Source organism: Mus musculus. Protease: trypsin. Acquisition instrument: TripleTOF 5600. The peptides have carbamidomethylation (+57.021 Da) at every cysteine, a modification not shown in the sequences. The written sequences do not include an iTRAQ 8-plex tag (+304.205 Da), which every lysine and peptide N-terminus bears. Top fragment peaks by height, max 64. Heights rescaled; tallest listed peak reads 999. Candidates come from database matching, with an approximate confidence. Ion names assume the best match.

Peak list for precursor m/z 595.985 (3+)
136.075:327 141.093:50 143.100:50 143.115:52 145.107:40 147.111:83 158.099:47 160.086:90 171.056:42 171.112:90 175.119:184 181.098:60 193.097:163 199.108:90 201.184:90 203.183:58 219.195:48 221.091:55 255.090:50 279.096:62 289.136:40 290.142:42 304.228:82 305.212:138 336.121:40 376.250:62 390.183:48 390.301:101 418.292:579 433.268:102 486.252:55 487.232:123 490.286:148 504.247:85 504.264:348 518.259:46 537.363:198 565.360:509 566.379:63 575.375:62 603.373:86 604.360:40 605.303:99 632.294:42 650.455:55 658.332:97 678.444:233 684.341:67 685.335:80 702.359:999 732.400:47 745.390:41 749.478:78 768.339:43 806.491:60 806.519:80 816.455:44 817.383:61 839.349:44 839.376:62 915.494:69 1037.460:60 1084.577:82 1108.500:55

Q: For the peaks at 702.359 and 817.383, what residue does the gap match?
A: It works out to 115.024, which fits aspartate (D) (residue mass 115.027).

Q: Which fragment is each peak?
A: y1 +R (175.119), y4 +PTM (504.264), y5 +T (605.303), y6 +P (702.359), y7 +D (817.383), y9 +GY (1037.460), y10 +A (1108.500), b1 +L (418.292), b2 +F (565.360), b3 +L (678.444), b4 +A (749.478), b5 +G (806.519), b7 +YD (1084.577), y2-17 (289.136), y3-17 (390.183), y4-18 (486.252), y4-17 (487.232), y6-18 (684.341), y6-17 (685.335), a1 (390.301), a2 (537.363), a3 (650.455), PT-28 internal (171.112), PT-18 internal (181.098), GY-28 internal (193.097), PT internal (199.108), GY internal (221.091), YD internal (279.096), Y immonium (136.075), whole tag (305.212)

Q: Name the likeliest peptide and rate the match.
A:
  LFLAGYDPTPTMR (prob. 0.99)

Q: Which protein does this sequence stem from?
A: Vacuolar protein sorting-associated protein 26A (Vps26a, P40336), residues 250 to 262.

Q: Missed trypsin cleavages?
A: No.